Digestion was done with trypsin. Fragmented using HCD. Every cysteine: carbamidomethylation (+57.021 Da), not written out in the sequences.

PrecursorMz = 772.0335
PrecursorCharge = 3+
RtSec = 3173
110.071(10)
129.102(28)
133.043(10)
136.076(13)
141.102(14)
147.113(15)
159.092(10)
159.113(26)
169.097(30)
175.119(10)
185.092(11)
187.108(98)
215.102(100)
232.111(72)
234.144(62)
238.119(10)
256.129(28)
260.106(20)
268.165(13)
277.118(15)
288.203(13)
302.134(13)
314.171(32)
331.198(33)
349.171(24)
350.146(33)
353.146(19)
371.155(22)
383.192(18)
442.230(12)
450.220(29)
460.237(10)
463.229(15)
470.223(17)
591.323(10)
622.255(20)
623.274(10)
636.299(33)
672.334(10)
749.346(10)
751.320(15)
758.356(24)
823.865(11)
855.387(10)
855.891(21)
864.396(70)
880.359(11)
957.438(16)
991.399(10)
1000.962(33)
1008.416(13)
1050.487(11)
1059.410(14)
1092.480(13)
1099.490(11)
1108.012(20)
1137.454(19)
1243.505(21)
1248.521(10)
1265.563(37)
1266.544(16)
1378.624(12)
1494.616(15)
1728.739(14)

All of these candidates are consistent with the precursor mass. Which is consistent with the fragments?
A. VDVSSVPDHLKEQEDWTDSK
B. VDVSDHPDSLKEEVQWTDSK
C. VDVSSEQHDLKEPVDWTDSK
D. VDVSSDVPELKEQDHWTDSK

Answer A: VDVSSVPDHLKEQEDWTDSK. For the b and y ions, the match counts are 18 for A, 11 for B, 12 for C and 12 for D.

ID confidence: confident, 99%
Peak labels: 110.071 = H immonium, 129.102 = y1-H2O, 147.113 = y1, 159.092 = W immonium, 187.108 = a2, 215.102 = b2, 234.144 = y2, 302.134 = internal-DVS, 314.171 = b3, 349.171 = y3, 350.146 = internal-PDH, 383.192 = b4-H2O, 450.220 = y4, 463.229 = internal-PDHL, 470.223 = b5-H2O, 591.323 = internal-PDHLK, 636.299 = y5, 749.346 = y12-H2O²⁺, 751.320 = y6, 758.356 = y12²⁺, 855.387 = y14-H2O²⁺, 855.891 = y14-NH3²⁺, 864.396 = y14²⁺, 880.359 = y7, 957.438 = y16²⁺, 991.399 = y8-NH3, 1000.962 = y17²⁺, 1008.416 = y8, 1050.487 = y18²⁺, 1099.490 = y19-NH3²⁺, 1108.012 = y19²⁺, 1137.454 = y9, 1248.521 = y10-NH3, 1265.563 = y10